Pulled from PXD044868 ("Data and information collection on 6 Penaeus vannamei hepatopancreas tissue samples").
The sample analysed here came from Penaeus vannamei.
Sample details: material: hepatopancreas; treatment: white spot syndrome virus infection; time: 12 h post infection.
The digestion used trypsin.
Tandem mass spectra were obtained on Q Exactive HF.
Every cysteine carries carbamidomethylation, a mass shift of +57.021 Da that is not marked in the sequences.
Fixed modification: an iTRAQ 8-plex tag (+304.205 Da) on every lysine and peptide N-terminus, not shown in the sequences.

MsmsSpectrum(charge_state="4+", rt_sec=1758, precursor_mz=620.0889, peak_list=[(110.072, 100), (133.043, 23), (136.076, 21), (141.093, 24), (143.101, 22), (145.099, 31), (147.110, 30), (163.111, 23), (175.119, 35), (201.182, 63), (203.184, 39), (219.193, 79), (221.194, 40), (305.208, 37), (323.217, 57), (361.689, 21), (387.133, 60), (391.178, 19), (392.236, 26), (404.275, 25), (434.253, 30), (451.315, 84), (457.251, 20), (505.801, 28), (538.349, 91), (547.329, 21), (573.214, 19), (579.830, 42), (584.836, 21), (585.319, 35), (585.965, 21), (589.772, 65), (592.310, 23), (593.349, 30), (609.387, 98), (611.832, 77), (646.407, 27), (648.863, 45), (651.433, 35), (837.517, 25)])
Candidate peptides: {"EIVHVQTGQCGNQIGTK": "75%"}
What each peak is: [(110.072, "immonium H"), (133.043, "immonium C(cam)"), (392.236, "b4++"), (434.253, "b1"), (451.315, "y1"), (505.801, "b6++"), (584.836, "b8++"), (609.387, "y3"), (646.407, "b3"), (648.863, "b9++")]